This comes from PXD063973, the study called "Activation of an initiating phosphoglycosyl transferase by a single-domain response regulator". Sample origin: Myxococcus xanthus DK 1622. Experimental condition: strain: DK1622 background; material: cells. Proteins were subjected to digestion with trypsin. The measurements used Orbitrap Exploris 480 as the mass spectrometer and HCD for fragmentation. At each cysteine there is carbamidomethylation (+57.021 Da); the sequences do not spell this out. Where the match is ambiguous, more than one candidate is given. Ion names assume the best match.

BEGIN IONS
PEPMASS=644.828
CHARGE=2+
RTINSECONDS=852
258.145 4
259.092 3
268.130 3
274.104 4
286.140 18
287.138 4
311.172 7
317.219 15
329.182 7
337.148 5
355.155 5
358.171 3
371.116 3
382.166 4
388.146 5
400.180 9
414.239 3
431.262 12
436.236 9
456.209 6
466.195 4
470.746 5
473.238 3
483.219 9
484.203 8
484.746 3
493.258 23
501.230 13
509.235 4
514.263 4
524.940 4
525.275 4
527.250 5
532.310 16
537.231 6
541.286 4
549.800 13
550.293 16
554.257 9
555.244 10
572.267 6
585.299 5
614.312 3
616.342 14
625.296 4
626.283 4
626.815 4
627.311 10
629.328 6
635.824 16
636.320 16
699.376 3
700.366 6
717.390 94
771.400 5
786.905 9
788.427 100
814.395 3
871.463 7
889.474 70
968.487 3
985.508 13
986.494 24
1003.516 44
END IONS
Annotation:
  258.15 a3
  268.13 b3-H2O
  286.14 b3
  287.14 int NTA
  311.17 int LNT-H2O
  317.22 y3
  329.18 int LNT
  358.17 int NTAA
  400.18 b4
  414.24 y4-NH3
  431.26 y4
  436.24 y9-H2O(2+)
  473.24 a5
  483.22 b5-H2O
  484.20 b5-NH3
  493.26 y10-H2O(2+)
  501.23 b5
  532.31 y5
  549.80 y11-H2O(2+)
  550.29 y11-NH3(2+)
  554.26 b6-H2O
  555.24 b6-NH3
  572.27 b6
  625.30 b7-H2O
  626.28 b7-NH3
  629.33 y6-NH3
  635.82 p-H2O(2+)
  636.32 p-NH3(2+)
  699.38 y7-H2O
  700.37 y7-NH3
  717.39 y7
  771.40 y8-NH3
  788.43 y8
  871.46 y9-H2O
  889.47 y9
  985.51 y10-H2O
  986.49 y10-NH3
  1003.52 y10
Proposed peptides: {"GDLNTAANTNLGK": "99%"}
Modified residues: none
Chemical formula: C52H89N17O21
Theoretical neutral mass: 1287.6419 Da
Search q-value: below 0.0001
Species: Myxococcus xanthus